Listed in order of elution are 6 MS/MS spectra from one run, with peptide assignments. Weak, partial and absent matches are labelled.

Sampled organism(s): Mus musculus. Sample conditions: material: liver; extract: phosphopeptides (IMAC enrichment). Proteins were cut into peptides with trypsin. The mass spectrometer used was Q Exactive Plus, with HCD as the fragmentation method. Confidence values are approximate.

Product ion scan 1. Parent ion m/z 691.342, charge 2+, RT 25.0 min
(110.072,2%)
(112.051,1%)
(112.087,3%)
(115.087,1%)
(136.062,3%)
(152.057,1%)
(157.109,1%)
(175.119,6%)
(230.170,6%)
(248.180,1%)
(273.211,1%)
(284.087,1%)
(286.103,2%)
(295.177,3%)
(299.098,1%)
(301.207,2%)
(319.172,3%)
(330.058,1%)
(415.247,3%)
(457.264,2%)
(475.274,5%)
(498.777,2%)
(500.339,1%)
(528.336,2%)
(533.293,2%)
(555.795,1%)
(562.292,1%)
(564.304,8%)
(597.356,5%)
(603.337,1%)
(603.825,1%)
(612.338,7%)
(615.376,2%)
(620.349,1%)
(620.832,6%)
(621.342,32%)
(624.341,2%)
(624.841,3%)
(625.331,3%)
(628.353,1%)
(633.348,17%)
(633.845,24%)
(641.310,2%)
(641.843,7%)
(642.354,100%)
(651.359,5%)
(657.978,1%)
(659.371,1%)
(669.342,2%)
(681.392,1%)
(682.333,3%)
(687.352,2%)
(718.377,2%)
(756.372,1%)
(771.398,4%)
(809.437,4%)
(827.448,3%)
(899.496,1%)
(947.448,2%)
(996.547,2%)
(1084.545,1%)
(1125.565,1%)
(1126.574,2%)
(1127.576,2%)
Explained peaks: prec-H3PO4²⁺ = 642.354; y1 = 175.119; intact tag = 230.170; b4-H3PO4 = 597.356; y4 = 475.274; b6-H3PO4 = 809.437; b2 = 415.247; y3 = 319.172; prec-H2O²⁺ = 682.333; imm(R-NH3) = 112.087; b1 = 301.207; b3 = 528.336; y6 = 687.352; y4-H2O = 457.264; y6-H2O = 669.342; a1 = 273.211; y1-H2O = 157.109; a3 = 500.339; y7-H3PO4 = 756.372
Suggested sequence: (tmt)-ANLS(ph)PDRGSR
Probability: 98%

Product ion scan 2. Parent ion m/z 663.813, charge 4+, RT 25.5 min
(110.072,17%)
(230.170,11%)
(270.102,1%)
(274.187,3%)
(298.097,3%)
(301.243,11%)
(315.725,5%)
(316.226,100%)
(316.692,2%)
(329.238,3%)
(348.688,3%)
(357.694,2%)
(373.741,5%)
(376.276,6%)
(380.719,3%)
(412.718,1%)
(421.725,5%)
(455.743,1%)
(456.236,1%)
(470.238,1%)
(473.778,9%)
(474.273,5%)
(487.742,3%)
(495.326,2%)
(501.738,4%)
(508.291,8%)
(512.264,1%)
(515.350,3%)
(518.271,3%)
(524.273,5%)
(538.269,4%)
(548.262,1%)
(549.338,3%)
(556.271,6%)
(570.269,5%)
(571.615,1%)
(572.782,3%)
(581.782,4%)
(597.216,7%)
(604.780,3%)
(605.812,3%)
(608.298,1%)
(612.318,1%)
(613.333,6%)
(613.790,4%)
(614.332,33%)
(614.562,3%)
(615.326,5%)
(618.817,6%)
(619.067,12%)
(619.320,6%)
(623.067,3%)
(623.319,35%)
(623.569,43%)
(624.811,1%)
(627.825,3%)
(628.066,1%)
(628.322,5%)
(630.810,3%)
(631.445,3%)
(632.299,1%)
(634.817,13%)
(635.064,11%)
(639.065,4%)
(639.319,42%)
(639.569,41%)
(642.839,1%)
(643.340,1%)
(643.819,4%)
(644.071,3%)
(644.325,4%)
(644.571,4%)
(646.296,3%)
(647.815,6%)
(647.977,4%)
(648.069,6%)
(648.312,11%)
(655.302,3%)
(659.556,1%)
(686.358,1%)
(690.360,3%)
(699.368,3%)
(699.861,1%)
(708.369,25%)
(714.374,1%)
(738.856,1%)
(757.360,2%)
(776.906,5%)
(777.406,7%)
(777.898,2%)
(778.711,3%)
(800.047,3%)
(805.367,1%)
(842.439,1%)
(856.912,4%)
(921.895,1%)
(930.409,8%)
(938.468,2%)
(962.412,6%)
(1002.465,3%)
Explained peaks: y3²⁺ = 316.226; prec-H3PO4⁴⁺ = 639.319; prec-H3PO4⁴⁺+i = 639.569; y9-H3PO4²⁺ = 614.332; y11-H3PO4²⁺ = 708.369; imm(H) = 110.072; intact tag = 230.170; a1 = 301.243; y6²⁺ = 473.778; y7-H3PO4²⁺ = 508.291; y12-H3PO4²⁺+i = 777.406; b15-H3PO4²⁺ = 962.412; prec-CH4SO⁴⁺+i = 648.069; y1 = 376.276; prec-CH4SO⁴⁺ = 647.815; b3 = 613.333; b5²⁺ = 421.725; y4²⁺ = 373.741; y12-H3PO4²⁺ = 776.906; b7²⁺ = 570.269; b8²⁺ = 613.790; b6²⁺ = 501.738; y13-H3PO4²⁺ = 856.912; b6 = 1002.465; b9-H2O²⁺ = 655.302; y2-NH3 = 515.350; b1 = 329.238; b8-H2O²⁺ = 604.780; b4-H2O²⁺ = 348.688; y3 = 631.445; int(C(cam)H) = 298.097; b3-CH4SO = 549.338; y11²⁺ = 757.360; b4²⁺ = 357.694; b6-CH4SO = 938.468; b4 = 714.374; b5 = 842.439; prec-NH3⁴⁺ = 659.556; b5-H2O²⁺ = 412.718; int(C(cam)H-CO) = 270.102
Suggested sequence: (tmt)-VM(ox)HTQC(cam)HSTPDS(ph)AEDVRK(tmt)
Probability: 90%
Alternative assignments: (tmt)-VM(ox)HTQC(cam)HST(ph)PDSAEDVRK(tmt), probability 5%

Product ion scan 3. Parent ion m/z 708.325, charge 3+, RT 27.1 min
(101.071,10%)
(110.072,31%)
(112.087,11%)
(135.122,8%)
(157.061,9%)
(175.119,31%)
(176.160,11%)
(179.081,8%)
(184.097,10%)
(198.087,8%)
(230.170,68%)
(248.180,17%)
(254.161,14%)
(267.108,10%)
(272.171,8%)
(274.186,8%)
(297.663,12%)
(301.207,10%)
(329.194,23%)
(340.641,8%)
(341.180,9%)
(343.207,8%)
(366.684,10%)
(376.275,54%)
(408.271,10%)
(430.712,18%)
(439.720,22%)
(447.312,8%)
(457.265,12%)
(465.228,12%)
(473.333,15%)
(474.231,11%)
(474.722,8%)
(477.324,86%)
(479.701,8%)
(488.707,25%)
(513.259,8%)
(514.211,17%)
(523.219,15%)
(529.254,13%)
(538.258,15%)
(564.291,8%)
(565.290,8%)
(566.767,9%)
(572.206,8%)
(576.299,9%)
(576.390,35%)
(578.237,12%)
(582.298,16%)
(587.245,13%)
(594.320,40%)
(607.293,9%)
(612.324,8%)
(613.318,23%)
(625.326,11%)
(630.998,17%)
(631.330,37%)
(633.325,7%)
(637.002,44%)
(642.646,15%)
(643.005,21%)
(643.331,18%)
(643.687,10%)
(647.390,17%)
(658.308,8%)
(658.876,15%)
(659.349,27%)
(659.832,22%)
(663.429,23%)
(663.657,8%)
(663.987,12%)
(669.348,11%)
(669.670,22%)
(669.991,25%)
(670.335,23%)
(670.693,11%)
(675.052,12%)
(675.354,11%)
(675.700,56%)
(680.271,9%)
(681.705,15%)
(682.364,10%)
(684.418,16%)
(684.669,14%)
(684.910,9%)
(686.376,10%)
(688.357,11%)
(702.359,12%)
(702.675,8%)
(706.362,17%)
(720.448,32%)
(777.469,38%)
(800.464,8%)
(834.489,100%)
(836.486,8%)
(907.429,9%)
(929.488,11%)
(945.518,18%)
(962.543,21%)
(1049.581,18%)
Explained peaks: y7 = 834.489; y2 = 477.324; intact tag = 230.170; y1 = 376.275; b4-H3PO4 = 594.320; y6 = 777.469; y3 = 576.390; y5 = 720.448; imm(H) = 110.072; b7-H3PO4²⁺ = 488.707; y4 = 663.429; y8 = 962.543; y9 = 1049.581; y8-NH3 = 945.518; b3-H3PO4 = 457.265; b4-H3PO4²⁺ = 297.663; b1 = 301.207; imm(Q) = 101.071; b5-H3PO4²⁺ = 341.180; b8-H2O²⁺ = 572.206
Suggested sequence: (tmt)-ASS(ph)HSS(ph)QSQGGGSVTK(tmt)
Probability: 55%
Alternative assignments: (tmt)-ASSHS(ph)S(ph)QSQGGGSVTK(tmt), probability 15%; (tmt)-AS(ph)SHSS(ph)QSQGGGSVTK(tmt), probability 15%; (tmt)-ASS(ph)HS(ph)SQSQGGGSVTK(tmt), probability 10%

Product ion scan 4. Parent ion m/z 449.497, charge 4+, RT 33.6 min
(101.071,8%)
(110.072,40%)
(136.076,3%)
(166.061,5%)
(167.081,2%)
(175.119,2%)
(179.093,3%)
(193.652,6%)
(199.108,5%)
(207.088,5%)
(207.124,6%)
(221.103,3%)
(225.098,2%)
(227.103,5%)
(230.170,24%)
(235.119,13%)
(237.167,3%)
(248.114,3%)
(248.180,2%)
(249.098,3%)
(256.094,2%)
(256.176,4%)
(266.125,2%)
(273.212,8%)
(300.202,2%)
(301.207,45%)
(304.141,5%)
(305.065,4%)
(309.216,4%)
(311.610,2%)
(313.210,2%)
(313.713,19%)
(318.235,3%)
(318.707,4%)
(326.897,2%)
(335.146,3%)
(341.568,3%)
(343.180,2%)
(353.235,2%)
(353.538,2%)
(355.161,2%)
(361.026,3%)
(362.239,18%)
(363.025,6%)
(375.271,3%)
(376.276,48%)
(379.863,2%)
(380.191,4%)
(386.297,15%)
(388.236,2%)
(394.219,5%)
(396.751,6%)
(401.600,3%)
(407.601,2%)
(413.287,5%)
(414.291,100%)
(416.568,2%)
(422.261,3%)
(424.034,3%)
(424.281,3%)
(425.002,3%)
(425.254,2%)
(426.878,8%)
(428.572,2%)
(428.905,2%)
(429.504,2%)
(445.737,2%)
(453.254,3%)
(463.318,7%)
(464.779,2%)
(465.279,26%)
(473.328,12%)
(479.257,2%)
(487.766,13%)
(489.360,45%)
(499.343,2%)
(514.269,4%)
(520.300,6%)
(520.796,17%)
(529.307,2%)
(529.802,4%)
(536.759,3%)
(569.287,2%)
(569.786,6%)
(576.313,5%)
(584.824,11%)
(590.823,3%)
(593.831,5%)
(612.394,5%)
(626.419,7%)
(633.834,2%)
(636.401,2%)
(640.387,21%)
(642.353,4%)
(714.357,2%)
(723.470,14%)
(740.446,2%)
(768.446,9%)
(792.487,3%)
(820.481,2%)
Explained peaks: b2 = 414.291; y1 = 376.276; b1 = 301.207; y2 = 489.360; imm(H) = 110.072; y6-H3PO4²⁺ = 465.279; intact tag = 230.170; b4 = 640.387; y3²⁺ = 313.713; y4²⁺ = 362.239; a2 = 386.297; y4 = 723.470; b7-H3PO4²⁺ = 487.766; int(PH) = 235.119; b5 = 768.446; imm(Q) = 101.071; a1 = 273.212; y3 = 626.419; int(PH-CO) = 207.124; y5-H3PO4²⁺ = 396.751; y7-NH3²⁺ = 569.786; y8-H3PO4²⁺ = 593.831; a4 = 612.394; int(PE) = 227.103; int(PE-CO) = 199.108; y9-H3PO4²⁺ = 642.353; int(HS(ph)) = 305.065; y6²⁺ = 514.269; b6²⁺ = 453.254; b7²⁺ = 536.759; y5-H3PO4 = 792.487; prec-H3PO4⁴⁺ = 425.002; int(QH) = 266.125; y6³⁺ = 343.180; y7-H3PO4²⁺ = 529.307; int(PEQ) = 355.161; a5 = 740.446; y7-H2O²⁺ = 569.287; prec-H3PO4⁴⁺+i = 425.254; y5²⁺ = 445.737
Suggested sequence: (tmt)-AIPEQHS(ph)PHLK(tmt)
Probability: 99%

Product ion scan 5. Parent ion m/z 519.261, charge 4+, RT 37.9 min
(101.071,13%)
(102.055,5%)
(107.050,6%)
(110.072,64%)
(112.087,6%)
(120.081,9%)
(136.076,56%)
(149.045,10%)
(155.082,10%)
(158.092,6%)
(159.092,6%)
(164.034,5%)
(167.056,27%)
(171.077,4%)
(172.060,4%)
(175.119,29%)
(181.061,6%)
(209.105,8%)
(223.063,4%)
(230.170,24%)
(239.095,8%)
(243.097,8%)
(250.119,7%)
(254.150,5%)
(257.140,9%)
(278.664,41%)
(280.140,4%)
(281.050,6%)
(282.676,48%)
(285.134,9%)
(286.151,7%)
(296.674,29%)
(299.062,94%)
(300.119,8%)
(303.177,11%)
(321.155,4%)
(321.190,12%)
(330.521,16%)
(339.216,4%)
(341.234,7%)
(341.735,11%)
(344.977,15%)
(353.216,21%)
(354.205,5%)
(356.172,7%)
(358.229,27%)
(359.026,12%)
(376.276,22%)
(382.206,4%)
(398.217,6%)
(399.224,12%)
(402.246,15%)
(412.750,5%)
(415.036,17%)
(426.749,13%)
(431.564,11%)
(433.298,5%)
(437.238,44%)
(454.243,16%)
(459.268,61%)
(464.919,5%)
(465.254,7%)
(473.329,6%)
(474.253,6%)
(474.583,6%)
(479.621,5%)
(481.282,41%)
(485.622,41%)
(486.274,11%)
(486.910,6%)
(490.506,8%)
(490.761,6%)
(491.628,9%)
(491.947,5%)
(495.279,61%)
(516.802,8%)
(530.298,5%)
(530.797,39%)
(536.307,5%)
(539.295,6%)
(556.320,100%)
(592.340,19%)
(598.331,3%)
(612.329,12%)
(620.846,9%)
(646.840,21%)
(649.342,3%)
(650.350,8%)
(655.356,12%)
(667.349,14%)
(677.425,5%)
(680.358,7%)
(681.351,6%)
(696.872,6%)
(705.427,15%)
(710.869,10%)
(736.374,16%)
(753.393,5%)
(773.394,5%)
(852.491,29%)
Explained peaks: y5 = 556.320; imm(H) = 110.072; b6²⁺ = 495.279; y4 = 459.268; imm(Y) = 136.076; y5²⁺ = 278.664; b7²⁺ = 530.797; b3²⁺ = 296.674; y1 = 175.119; b5 = 852.491; b1 = 358.229; intact tag = 230.170; b9-H3PO4²⁺ = 646.840; b4²⁺ = 353.216; b3 = 592.340; b6³⁺ = 330.521; b4 = 705.427; y3 = 402.246; y6-NH3 = 667.349; imm(Q) = 101.071; b5²⁺ = 426.749; b8²⁺ = 612.329; b6-H2O²⁺ = 486.274; y2 = 303.177; int(PG) = 155.082; b10-H3PO4²⁺ = 710.869; int(FH-CO) = 257.140; int(FH) = 285.134; imm(F) = 120.081; int(HA) = 209.105; int(FHA) = 356.172; y2-NH3 = 286.151; y1-NH3 = 158.092; y5-NH3 = 539.295; int(HLF) = 398.217; imm(R-NH3) = 112.087; int(PGV) = 254.150; b7³⁺ = 354.205; y7-H3PO4 = 753.393; a4 = 677.425; int(QPGV) = 382.206
Suggested sequence: (tmt)-QPHLFHAYS(ph)QPGVQR
Probability: 99%

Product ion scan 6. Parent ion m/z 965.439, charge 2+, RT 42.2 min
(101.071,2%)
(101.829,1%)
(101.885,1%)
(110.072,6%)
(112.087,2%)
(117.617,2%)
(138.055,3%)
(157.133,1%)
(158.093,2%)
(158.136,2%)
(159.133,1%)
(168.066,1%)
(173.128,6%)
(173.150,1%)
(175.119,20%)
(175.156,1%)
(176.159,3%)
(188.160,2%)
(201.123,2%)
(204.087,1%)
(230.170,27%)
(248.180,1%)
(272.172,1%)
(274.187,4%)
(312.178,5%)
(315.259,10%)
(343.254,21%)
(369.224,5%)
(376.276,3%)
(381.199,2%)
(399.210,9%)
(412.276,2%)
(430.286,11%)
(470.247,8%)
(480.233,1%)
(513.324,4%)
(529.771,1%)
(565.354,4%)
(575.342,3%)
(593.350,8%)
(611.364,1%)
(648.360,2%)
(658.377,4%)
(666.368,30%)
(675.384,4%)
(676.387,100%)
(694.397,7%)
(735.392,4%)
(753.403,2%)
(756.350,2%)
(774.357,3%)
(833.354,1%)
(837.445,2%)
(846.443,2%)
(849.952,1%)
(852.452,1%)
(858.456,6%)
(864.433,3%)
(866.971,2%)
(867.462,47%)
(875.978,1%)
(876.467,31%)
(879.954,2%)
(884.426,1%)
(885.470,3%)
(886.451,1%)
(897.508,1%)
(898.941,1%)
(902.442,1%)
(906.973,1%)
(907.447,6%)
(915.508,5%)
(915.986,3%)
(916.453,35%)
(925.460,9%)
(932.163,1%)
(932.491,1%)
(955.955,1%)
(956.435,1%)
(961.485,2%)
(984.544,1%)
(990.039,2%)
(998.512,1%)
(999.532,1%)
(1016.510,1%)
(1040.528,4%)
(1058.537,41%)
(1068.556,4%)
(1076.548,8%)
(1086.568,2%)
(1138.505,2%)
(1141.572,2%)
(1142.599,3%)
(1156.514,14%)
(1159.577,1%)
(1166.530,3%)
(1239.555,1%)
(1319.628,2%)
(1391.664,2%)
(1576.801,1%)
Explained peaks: b4-H3PO4 = 676.387; y10-H3PO4 = 1058.537; prec-H3PO4²⁺ = 916.453; y6 = 666.368; intact tag = 230.170; b1 = 343.254; y1 = 175.119; y10 = 1156.514; b2 = 430.286; a1 = 315.259; y3 = 399.210; b3 = 593.350; y4 = 470.247; imm(H) = 110.072; y2 = 312.178; a3 = 565.354; y7-H3PO4 = 735.392; y8-H3PO4 = 864.433; b8-H3PO4 = 1166.530; b4 = 774.357; b3-H2O = 575.342; y6-H2O = 648.360; y10-H2O = 1138.505; b4-H2O = 756.350; y9-H3PO4 = 961.485; imm(R-NH3) = 112.087; b2-H2O = 412.276; y3-H2O = 381.199; y1-NH3 = 158.093; b7-H3PO4 = 999.532; y11-H3PO4 = 1239.555; prec-H2O²⁺ = 956.435; y10-H3PO4²⁺ = 529.771
Suggested sequence: (tmt)-ISYT(ph)PPES(ph)PVASHR
Probability: 99%